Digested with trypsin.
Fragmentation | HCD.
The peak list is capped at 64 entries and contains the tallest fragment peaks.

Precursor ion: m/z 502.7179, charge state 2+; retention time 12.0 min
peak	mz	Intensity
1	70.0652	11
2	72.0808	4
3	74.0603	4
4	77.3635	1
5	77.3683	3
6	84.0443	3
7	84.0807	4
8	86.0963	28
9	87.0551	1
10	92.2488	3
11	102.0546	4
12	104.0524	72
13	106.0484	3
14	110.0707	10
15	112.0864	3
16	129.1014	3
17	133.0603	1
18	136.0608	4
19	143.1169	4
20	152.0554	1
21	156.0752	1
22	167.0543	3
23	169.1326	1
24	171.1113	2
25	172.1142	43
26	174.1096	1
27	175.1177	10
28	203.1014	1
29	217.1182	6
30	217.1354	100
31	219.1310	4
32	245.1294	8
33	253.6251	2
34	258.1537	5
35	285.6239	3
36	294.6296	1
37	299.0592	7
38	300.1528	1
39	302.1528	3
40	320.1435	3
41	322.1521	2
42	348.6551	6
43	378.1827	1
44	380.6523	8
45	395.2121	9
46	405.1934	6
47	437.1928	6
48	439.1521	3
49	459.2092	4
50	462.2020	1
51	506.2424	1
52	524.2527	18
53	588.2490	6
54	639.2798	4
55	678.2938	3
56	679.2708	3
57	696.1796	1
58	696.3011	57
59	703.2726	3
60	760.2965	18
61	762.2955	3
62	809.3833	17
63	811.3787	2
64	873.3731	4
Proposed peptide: MLGDEHM[Oxidation]R
Probability: 99%
Alternatives: none in contention
Chemical formula: C39H65N13O14S2; Monoisotopic mass: 1003.4215 Da; Precursor error: -0.3 ppm; Explained intensity: 76%; Bond coverage: 7 of 7; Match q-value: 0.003; Measured neutral mass: 1003.421 Da; Peptide ends: one end was not made by the enzyme
Peak annotations: 175.1177 -> y1; 322.1521 -> y2; 459.2092 -> y3; 588.2490 -> y4; 294.6296 -> y4 2+; 703.2726 -> y5; 760.2965 -> y6; 380.6523 -> y6 2+; 873.3731 -> y7; 437.1928 -> y7 2+; 245.1294 -> b2; 302.1528 -> b3; 258.1537 -> y2-CH4SO; 395.2121 -> y3-CH4SO; 524.2527 -> y4-CH4SO; 285.6239 -> y4-H2O 2+; 639.2798 -> y5-CH4SO; 696.3011 -> y6-CH4SO; 348.6551 -> y6-CH4SO 2+; 809.3833 -> y7-CH4SO; 405.1934 -> y7-CH4SO 2+; 217.1354 -> a2; 143.1169 -> internal LG-CO; 171.1113 -> internal LG; 439.1521 -> internal GDEH; 84.0443 -> imm E-H2O; 86.0963 -> imm L/I; 102.0546 -> imm E; 104.0524 -> imm M; 110.0707 -> imm H; 112.0864 -> imm R-NH3